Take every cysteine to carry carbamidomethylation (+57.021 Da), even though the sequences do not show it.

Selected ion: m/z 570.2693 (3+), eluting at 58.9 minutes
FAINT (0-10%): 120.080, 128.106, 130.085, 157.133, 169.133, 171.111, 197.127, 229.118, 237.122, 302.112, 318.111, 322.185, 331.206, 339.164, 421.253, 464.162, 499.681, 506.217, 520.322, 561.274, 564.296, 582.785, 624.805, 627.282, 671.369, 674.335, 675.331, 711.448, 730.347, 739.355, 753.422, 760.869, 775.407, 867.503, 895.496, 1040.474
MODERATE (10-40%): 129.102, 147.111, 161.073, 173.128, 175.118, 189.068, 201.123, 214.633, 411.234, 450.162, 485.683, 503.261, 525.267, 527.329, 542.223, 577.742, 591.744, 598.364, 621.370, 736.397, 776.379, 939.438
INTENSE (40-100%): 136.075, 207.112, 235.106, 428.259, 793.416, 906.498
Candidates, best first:
#1 GMEVQDTGAAIAVPVGR, carrying a calcium ion in place of two protons (+37.947 Da) at an undetermined site (confidence 90%)
Measured neutral mass: 1707.786 Da
Interpreted peaks:
175.118: y1
331.206: y3
428.259: y4
214.633: y4^2
527.329: y5
598.364: y6
711.448: y7
582.785: y12^2
760.869: y15^2
189.068: b2
318.111: b3
411.234: y4-NH3
161.073: a2

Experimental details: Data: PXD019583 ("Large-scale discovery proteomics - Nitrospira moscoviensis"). Taxonomy: Nitrospira moscoviensis. Recorded for this sample: run type: fraction series; strain: M-1; genome: NZ_CP011801.1; material: cells; medium: NOB mineral salts medium with nitrite; setting: membrane bioreactor, steady state; extract: soluble protein fraction, high pH reversed-phase fractionated; fraction: high pH fraction 4. Proteins were digested with trypsin. Mass spectrometer: Q Exactive.